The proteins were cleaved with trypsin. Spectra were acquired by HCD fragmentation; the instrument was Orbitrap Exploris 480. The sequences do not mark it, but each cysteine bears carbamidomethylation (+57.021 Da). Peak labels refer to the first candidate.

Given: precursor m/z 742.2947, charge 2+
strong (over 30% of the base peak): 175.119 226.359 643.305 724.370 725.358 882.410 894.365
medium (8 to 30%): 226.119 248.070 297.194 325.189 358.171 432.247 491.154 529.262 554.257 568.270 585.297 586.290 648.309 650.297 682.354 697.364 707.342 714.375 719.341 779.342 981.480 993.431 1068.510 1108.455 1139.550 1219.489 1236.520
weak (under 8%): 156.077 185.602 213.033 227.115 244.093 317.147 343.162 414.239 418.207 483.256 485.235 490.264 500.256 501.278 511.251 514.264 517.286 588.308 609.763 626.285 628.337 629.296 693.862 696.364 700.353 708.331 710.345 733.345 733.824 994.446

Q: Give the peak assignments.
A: 175.119 y1+ +R | 490.264 y4+ +SLD | 650.297 y5+ +C | 779.342 y6+ +E | 894.365 y7+ +D | 993.431 y8+ +V | 1108.455 y9+ +D | 1236.520 y10+ +Q | 248.070 b2+ +SC | 491.154 b4+ +QD | 1219.489 y10-NH3+ | 609.763 y10-H2O++ | 343.162 int QDV

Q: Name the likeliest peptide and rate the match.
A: SCQDVDECSLDR
Assignment confidence: secure
Alternative assignments: none found